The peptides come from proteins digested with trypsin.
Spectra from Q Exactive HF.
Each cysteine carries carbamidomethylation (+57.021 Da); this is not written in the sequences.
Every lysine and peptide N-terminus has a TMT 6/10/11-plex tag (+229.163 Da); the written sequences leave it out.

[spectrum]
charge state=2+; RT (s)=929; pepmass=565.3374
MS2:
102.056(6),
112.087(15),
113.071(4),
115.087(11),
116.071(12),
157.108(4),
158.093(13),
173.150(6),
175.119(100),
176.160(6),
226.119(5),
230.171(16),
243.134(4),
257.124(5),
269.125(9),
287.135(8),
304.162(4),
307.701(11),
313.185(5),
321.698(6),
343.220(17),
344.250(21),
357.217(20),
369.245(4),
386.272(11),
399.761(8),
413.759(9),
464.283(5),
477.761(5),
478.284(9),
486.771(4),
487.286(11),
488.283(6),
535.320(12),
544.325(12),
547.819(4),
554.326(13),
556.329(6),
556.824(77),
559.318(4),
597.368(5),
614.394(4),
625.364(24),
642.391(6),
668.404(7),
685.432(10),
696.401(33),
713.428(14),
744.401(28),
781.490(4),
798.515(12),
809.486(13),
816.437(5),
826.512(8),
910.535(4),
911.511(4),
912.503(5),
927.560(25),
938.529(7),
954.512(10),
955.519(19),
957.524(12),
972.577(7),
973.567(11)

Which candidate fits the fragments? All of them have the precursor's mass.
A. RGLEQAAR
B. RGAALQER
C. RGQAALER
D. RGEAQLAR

C

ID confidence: 0.99
Matched peaks: imm. E = 102.056 | imm. R-NH3 = 112.087 | y1-H2O = 157.108 | y1-NH3 = 158.093 | y1 = 175.119 | whole tag = 230.171 | int LE = 243.134 | int GQA = 257.124 | y2-NH3 = 287.135 | y2 = 304.162 | b4-NH3^2 = 313.185 | b4^2 = 321.698 | b5^2 = 357.217 | b1 = 386.272 | b6^2 = 413.759 | b7^2 = 478.284 | y4 = 488.283 | b3-NH3 = 554.326 | prec-H2O^2 = 556.329 | prec-NH3^2 = 556.824 | y5 = 559.318 | a4 = 614.394 | b4-NH3 = 625.364 | b4 = 642.391 | a5 = 685.432 | b5-NH3 = 696.401 | b5 = 713.428 | y7 = 744.401 | a6 = 798.515 | b6-NH3 = 809.486 | b6 = 826.512 | b7-NH3 = 938.529